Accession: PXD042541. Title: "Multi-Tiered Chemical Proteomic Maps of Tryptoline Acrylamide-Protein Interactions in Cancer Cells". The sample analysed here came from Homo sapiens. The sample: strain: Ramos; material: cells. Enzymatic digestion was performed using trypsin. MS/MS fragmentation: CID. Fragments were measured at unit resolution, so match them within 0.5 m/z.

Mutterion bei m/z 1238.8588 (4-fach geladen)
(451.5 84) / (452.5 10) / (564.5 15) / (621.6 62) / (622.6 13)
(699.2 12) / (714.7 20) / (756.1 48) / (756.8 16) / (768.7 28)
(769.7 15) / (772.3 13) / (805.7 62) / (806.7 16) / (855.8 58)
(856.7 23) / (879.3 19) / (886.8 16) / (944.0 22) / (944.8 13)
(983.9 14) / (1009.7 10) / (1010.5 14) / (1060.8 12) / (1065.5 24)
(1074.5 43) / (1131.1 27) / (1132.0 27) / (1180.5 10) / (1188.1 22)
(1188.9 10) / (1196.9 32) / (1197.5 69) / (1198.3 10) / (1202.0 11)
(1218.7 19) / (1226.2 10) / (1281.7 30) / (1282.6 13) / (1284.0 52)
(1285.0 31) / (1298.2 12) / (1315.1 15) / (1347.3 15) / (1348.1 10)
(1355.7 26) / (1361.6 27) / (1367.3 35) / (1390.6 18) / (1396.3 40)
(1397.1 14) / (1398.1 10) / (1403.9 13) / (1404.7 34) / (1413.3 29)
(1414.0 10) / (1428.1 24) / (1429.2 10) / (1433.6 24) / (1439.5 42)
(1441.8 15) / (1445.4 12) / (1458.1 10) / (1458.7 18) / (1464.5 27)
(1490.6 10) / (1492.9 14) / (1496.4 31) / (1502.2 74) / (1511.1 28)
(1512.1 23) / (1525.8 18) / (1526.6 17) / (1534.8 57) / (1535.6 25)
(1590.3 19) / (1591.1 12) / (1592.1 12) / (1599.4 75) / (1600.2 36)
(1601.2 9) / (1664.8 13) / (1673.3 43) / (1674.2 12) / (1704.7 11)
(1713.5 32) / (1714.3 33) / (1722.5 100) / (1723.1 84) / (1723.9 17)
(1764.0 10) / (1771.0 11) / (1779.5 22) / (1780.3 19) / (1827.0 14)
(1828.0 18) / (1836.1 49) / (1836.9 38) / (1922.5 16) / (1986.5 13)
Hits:
- TASIK[+304.2071]PEVALLDTQDMENMSDDDGWEFVNLGDQQSFGIK[+304.2071], 0.99
Elemental formula: C203[13C]14H337N49[15N]4O74S2
Calculated monoisotopic mass: 4951.4029 Da
Error: +0.6 ppm
Bond coverage: 20 of 38
Source protein: Importin-5 (IPO5, O00410)
Species: Homo sapiens
Order not shown by the fragments: T1-K5, P6-A9, T13-Q14, D15-M16, N18-M19, S20-D21, D22-E26, F27-V28, G31-Q33
Peaks accounted for: 451.5: y_1; 452.5: y_1 isotope; 564.5: y_2; 621.6: y_3; 622.6: y_3 isotope; 699.2: y_10++; 714.7: b_11++; 756.1: y_11++; 768.7: y_4; 769.7: y_4 isotope; 772.3: b_12++; 805.7: b_5; 806.7: b_5 isotope; 855.8: y_5; 856.7: y_5 isotope; 879.3: y_13++; 886.8: b_14++; 983.9: y_6; 1009.7: b_16++; 1065.5: y_16++ or b_17-H2O++; 1074.5: b_17++; 1180.5: y_18++; 1196.9: b_19++; 1202.0: b_9; 1284.0: y_9; 1285.0: y_9 isotope; 1315.1: b_10; 1403.9: y_22++ or b_23-H2O++; 1428.1: b_11; 1429.2: b_11 isotope; 1511.1: y_11; 1512.1: y_11 isotope